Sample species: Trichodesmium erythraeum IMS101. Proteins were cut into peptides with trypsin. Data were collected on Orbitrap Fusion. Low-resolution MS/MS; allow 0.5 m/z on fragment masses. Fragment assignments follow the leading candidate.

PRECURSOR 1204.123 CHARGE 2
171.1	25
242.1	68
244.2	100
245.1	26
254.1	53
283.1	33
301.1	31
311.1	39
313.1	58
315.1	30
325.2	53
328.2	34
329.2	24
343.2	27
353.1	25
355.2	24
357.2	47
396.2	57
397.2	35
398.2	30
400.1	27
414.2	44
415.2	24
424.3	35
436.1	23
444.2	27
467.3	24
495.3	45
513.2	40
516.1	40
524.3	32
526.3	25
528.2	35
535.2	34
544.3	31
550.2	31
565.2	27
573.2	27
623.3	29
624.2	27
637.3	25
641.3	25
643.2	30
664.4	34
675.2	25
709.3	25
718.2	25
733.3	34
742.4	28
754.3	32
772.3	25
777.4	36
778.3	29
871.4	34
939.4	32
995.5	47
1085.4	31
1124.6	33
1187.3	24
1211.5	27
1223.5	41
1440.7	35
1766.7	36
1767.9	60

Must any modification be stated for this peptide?
No reportable modification.

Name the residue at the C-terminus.
Lysine, written K.

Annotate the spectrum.
- b2, 171.1
- b3, 242.1
- y2, 244.2
- y3, 357.2
- a5, 414.2
- b5-H2O, 424.3
- b6-H2O, 495.3
- b6, 513.2
- b7-H2O, 623.3
- b7, 641.3
- y6, 664.4
- y7, 777.4
- y9, 995.5
- y10, 1124.6
- y11, 1223.5
- y16, 1766.7

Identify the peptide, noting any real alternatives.
1. LGAVTAQPTESEVEAFLGSYLPK (98%)